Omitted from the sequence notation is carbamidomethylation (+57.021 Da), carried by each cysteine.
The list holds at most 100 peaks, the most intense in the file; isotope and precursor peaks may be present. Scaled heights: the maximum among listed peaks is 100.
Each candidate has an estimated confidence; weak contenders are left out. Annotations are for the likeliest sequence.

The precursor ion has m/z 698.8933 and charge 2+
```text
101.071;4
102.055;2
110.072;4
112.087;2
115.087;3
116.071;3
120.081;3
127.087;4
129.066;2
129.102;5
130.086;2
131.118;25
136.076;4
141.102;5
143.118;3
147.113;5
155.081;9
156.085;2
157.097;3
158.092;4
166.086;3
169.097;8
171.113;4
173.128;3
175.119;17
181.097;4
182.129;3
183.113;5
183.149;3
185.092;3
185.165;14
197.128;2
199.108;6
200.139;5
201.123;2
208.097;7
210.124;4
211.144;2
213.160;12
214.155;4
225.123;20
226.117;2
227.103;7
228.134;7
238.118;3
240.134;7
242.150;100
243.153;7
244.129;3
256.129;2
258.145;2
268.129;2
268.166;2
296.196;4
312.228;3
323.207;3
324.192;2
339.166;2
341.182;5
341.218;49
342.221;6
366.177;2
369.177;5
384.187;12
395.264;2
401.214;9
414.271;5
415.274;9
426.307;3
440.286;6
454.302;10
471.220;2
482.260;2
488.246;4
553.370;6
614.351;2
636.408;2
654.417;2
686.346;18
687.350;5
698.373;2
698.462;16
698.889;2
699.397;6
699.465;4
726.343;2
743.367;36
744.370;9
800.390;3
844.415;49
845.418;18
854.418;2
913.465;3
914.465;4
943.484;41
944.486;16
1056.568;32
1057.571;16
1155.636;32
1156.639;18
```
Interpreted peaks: y1 (175.12); y3 (401.21); y4 (488.25); y6 (686.35); y7 (743.37); y8 (844.42); y9 (943.48); y10 (1056.57); y11 (1155.64); b2 (242.15); b3 (341.22); b4 (454.30); b5 (553.37); b6 (654.42); y1-NH3 (158.09); y3-NH3 (384.19); y4-NH3 (471.22); y7-NH3 (726.34); b2-NH3 (225.12); b3-H2O (323.21); b3-NH3 (324.19); b6-H2O (636.41); a2 (214.16); a4 (426.31); prec^2 (698.89); int(GP-CO) (127.09); int(GP) (155.08); int(SP-CO) (157.10); int(PT-CO) (171.11); int(VT-CO) (173.13); int(PT-H2O) (181.10); int(VT-H2O) (183.11); int(SP) (185.09); int(VI-CO) (185.17); int(PT) (199.11); int(QV-CO) (200.14); int(VT) (201.12); int(VI) (213.16); int(PE) (227.10); int(QV) (228.13); int(TGP-H2O) (238.12); int(VTG-H2O) (240.13); int(TGP) (256.13); int(VTG) (258.15); int(VIV) (312.23); int(QVIV) (440.29); immonium Q (101.07); immonium E (102.06); immonium R-NH3 (112.09); int(GP) M+1 (156.09); b2 M+1 (243.15); b3 M+1 (342.22); y6 M+1 (687.35); y7 M+1 (744.37); y8 M+1 (845.42); y9 M+1 (944.49); y10 M+1 (1057.57); y11 M+1 (1156.64)
Possible peptides:
1. IQVIVTGPTSPER, probability 99%
Modified residues: none; Elemental formula: C61H105N17O20; Monoisotopic mass: 1395.7722 Da; Mass error: -0.1 ppm; Intensity explained: 79%; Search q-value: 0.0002; Organism: Brugia malayi

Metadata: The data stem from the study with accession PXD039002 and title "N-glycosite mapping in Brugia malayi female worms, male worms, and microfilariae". The sample originates from Brugia malayi. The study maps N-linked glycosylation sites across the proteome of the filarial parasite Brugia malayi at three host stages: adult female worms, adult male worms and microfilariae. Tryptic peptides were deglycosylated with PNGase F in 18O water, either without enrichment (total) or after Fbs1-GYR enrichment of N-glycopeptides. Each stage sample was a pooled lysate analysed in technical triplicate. Experimental condition: material: microfilariae; time: microfilariae; treatment: PNGase F deglycosylation in 18O water; extract: total tryptic peptides (no enrichment). The digest was prepared with trypsin. Fragmentation by HCD; spectra measured on Q Exactive.